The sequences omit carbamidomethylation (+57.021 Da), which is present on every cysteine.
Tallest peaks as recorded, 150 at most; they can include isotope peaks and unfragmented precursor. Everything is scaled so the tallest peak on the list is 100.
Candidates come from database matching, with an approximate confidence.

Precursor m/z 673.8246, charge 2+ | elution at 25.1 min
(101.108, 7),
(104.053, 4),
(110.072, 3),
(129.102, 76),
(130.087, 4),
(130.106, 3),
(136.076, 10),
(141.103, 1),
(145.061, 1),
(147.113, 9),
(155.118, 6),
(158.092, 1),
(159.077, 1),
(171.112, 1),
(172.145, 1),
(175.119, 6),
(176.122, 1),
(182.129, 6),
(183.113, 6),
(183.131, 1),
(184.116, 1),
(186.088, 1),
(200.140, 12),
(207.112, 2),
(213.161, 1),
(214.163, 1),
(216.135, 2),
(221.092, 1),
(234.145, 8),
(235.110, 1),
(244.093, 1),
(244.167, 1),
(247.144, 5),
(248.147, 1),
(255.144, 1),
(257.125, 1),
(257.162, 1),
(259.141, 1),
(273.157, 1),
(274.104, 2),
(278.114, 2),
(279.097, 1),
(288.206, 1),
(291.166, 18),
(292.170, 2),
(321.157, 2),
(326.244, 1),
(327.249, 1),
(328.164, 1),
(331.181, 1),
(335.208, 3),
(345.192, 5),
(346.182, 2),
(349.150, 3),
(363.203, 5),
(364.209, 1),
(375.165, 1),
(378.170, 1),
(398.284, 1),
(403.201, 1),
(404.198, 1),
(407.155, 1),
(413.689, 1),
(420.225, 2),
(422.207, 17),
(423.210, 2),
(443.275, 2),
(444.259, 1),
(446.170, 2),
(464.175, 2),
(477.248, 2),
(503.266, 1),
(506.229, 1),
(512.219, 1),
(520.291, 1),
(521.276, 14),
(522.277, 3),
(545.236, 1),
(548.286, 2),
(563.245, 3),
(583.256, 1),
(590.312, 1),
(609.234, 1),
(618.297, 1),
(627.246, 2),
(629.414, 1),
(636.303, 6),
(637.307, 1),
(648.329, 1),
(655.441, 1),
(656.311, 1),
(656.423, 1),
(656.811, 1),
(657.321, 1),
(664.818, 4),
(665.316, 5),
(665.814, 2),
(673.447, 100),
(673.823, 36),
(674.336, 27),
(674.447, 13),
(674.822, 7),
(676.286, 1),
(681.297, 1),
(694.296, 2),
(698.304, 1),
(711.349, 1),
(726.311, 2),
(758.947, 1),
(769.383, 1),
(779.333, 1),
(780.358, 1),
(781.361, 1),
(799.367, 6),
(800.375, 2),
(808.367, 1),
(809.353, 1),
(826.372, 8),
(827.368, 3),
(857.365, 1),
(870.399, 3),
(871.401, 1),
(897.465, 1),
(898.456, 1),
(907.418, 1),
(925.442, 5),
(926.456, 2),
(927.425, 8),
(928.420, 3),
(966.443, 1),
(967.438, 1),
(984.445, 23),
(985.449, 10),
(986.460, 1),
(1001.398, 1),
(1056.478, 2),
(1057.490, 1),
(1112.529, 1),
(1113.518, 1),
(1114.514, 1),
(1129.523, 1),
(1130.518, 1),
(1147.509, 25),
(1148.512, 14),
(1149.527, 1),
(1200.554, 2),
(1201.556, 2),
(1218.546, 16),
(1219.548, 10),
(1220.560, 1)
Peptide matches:
- KAYGGAYDVMGSK, 99%
Elemental formula: C59H91N15O19S
Calculated mass: 1345.6336 Da
Matched intensity: 66%
From protein: Propionyl-CoA carboxylase beta chain (PCCase) (Propanoyl-CoA:carbon dioxide ligase) (pcc, Q0RRE6)
Species: Frankia alni
Precursor neutral mass: 1345.635 Da
Stretches of unproven order: none
Interpreted peaks:
  101.108 a1
  104.053 Imm-M
  129.102 y1-H2O
  130.087 y1-NH3
  130.106 y1-H2O iso1
  136.076 Imm-Y
  145.061 int(GS)
  147.113 y1
  172.145 a2
  182.129 b2-H2O
  183.113 b2-NH3
  183.131 b2-H2O iso1
  184.116 b2-NH3 iso1
  186.088 int(GGA)
  200.140 b2
  207.112 int(AY-CO)
  216.135 y2-H2O
  221.092 int(YG)
  234.145 y2
  235.110 int(AY)
  273.157 y3-H2O
  278.114 int(YGG)
  279.097 int(YD)
  291.166 y3
  292.170 y3 iso1
  335.208 a3
  345.192 b3-H2O
  349.150 int(AYGG)
  363.203 b3
  364.209 b3 iso1
  403.201 b4-NH3
  404.198 y4-H2O
  407.155 int(GAYD)
  413.689 b8 2+
  420.225 b4
  422.207 y4
  423.210 y4 iso1
  477.248 b5
  503.266 y5-H2O
  520.291 a6
  521.276 y5
  522.277 y5 iso1
  548.286 b6
  618.297 y6-H2O
  636.303 y6
  637.307 y6 iso1
  664.818 precursor-H2O 2+
  665.316 precursor-NH3 2+
  665.814 precursor-NH3 2+ iso1
  673.823 precursor 2+
  711.349 b7
  781.361 y7-H2O
  799.367 y7
  800.375 y7 iso1
  808.367 b8-H2O
  809.353 b8-NH3
  826.372 b8
  870.399 y8
  871.401 y8 iso1
  925.442 b9
  927.425 y9
  928.420 y9 iso1
  966.443 y10-H2O
  967.438 y10-H2O iso1
  984.445 y10
  985.449 y10 iso1
  986.460 y10 iso2
  1056.478 b10
  1057.490 b10 iso1
  1147.509 y11
  1148.512 y11 iso1
  1218.546 y12
  1219.548 y12 iso1
  1220.560 y12 iso2

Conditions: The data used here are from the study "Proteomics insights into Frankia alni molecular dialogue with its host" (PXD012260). The biological source of the sample is Frankia alni ACN14a. Conditions of this sample: strain: ACN14a. Enzyme: trypsin. Data were collected on Q Exactive.